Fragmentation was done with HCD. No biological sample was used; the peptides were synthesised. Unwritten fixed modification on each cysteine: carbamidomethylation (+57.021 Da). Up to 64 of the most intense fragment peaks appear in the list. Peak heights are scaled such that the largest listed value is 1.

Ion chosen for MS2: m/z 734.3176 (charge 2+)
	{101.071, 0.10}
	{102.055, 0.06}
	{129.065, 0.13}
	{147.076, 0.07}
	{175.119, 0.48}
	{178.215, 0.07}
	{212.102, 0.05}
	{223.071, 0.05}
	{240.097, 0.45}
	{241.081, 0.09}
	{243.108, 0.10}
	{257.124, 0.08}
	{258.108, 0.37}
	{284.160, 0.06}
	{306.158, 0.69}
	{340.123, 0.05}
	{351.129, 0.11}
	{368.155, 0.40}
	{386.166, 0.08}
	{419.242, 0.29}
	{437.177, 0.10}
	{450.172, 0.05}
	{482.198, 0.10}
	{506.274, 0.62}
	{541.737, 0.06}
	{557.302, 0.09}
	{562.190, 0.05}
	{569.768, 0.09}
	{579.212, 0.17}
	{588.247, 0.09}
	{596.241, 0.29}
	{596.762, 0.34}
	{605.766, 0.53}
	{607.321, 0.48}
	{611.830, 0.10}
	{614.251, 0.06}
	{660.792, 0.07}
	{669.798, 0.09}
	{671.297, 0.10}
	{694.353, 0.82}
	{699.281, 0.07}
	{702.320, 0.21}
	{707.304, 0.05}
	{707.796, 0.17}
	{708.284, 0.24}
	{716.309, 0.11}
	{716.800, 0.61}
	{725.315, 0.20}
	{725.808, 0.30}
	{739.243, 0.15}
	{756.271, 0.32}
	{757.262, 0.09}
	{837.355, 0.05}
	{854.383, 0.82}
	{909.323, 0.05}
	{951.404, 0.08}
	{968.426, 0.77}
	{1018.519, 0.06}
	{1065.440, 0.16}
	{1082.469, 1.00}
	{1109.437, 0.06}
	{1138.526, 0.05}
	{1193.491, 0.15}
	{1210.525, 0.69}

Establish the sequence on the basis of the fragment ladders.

Precursor neutral mass is 1466.621 Da (m/z 734.3176, charge state 2+).

Here is the y series, read from the C-terminus and starting from water plus a proton (19.018):
y1 175.119: +156.101 = R
y2 306.158: +131.039 = M
y3 419.242: +113.084 = L/I
y4 506.274: +87.032 = S
y5 607.321: +101.047 = T
y6 694.353: +87.032 = S
y7 854.383: +160.030 = C(+57.02)
y8 968.426: +114.043 = N
y9 1082.469: +114.043 = N
y10 1210.525: +128.056 = Q
MH+ exceeds the last y ion by 257.10, corresponding to a gap that fits A + W, or C(+57.02) + P, or E + Q (order open)

The b ions, taken from the N-terminus, build up from a proton (1.007):
b2 258.108: +257.101 = a gap that fits A + W, or C(+57.02) + P, or E + Q (order open)
b3 386.166: +128.058 = Q
b5 614.251: +228.085 = a gap that fits M + P, or N + N (order open)

Combined: <gap 257.101>QNNCSTSLMR. These steps give only the mass of each gap. L is written for L/I.

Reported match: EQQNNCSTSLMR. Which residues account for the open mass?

- EQ: calculated 257.101, observed 257.101
Its calculated mass is 1466.624 Da, and the precursor gives 1466.621.

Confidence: 0.99
Interpreted peaks: 101.071 immonium Q | 102.055 a1 | 175.119 y1 | 240.097 b2-18 | 241.081 b2-17 | 243.108 int. QN | 257.124 int. QQ | 258.108 b2 | 306.158 y2 | 368.155 b3-18 | 386.166 b3 | 419.242 y3 | 482.198 b4-18 | 506.274 y4 | 541.737 y9^2+ | 596.241 b5-18 | 596.762 y10-18^2+ | 605.766 y10^2+ | 607.321 y5 | 614.251 b5 | 660.792 y11-18^2+ | 669.798 y11^2+ | 694.353 y6 | 725.315 precursor-18^2+ | 725.808 precursor-17^2+ | 756.271 b6-18 | 757.262 b6-17 | 837.355 y7-17 | 854.383 y7 | 951.404 y8-17 | 968.426 y8 | 1065.440 y9-17 | 1082.469 y9 | 1193.491 y10-17 | 1210.525 y10